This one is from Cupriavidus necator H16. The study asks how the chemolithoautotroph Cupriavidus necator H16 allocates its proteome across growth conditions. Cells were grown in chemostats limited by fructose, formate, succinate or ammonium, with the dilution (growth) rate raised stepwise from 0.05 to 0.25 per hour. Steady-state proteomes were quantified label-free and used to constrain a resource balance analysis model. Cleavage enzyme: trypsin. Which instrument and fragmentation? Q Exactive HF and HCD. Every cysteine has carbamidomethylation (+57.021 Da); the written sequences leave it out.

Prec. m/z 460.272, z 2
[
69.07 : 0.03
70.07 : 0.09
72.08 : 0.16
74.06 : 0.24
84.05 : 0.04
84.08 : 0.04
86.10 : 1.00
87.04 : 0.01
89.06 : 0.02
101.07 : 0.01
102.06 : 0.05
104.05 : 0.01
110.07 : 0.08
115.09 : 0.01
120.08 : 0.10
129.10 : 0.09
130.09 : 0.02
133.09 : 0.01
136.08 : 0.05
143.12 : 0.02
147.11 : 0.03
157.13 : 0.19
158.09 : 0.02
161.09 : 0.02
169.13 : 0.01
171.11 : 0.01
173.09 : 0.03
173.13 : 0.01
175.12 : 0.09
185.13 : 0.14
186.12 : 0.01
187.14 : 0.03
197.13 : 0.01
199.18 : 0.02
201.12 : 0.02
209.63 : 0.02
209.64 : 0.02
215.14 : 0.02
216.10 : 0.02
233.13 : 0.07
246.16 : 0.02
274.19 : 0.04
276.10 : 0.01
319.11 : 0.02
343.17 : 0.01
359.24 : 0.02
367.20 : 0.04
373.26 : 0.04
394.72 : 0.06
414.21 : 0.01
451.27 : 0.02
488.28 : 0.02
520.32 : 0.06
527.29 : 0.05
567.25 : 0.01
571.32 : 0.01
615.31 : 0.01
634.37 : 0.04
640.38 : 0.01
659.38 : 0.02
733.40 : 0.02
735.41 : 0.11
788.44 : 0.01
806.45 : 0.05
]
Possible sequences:
1) IATNFVVR, probability 99%
Modified residues: none; Chemical formula: C42H70N12O11; Calculated mass: 918.5287 Da; Bond coverage: 7 of 7; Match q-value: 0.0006; Protein match: Large ribosomal subunit protein uL16 (rplP, Q0K626); Protein positions: 127-134; Species: Cupriavidus necator; Cleavage: one end was not made by the enzyme
Fragment ions:
[
69.07 : 0.03 (?)
70.07 : 0.09 (?)
72.08 : 0.16 (immonium V)
74.06 : 0.24 (immonium T)
84.05 : 0.04 (?)
84.08 : 0.04 (?)
86.10 : 1.00 (immonium L/I)
87.04 : 0.01 (?)
89.06 : 0.02 (?)
101.07 : 0.01 (?)
102.06 : 0.05 (?)
104.05 : 0.01 (?)
110.07 : 0.08 (?)
115.09 : 0.01 (?)
120.08 : 0.10 (immonium F)
129.10 : 0.09 (?)
130.09 : 0.02 (?)
133.09 : 0.01 (?)
136.08 : 0.05 (?)
143.12 : 0.02 (?)
147.11 : 0.03 (?)
157.13 : 0.19 (a2)
158.09 : 0.02 (y1-NH3)
161.09 : 0.02 (?)
169.13 : 0.01 (?)
171.11 : 0.01 (?)
173.09 : 0.03 (internal-AT)
173.13 : 0.01 (?)
175.12 : 0.09 (y1)
185.13 : 0.14 (b2)
186.12 : 0.01 (?)
187.14 : 0.03 (?)
197.13 : 0.01 (?)
199.18 : 0.02 (?)
201.12 : 0.02 (?)
209.63 : 0.02 (?)
209.64 : 0.02 (?)
215.14 : 0.02 (?)
216.10 : 0.02 (internal-TN)
233.13 : 0.07 (?)
246.16 : 0.02 (?)
274.19 : 0.04 (y2)
276.10 : 0.01 (?)
319.11 : 0.02 (?)
343.17 : 0.01 (?)
359.24 : 0.02 (?)
367.20 : 0.04 (?)
373.26 : 0.04 (y3)
394.72 : 0.06 (y7-H2O++)
414.21 : 0.01 (?)
451.27 : 0.02 (precursor-H2O++)
488.28 : 0.02 (?)
520.32 : 0.06 (y4)
527.29 : 0.05 (?)
567.25 : 0.01 (?)
571.32 : 0.01 (?)
615.31 : 0.01 (?)
634.37 : 0.04 (y5)
640.38 : 0.01 (?)
659.38 : 0.02 (?)
733.40 : 0.02 (?)
735.41 : 0.11 (y6)
788.44 : 0.01 (y7-H2O)
806.45 : 0.05 (y7)
]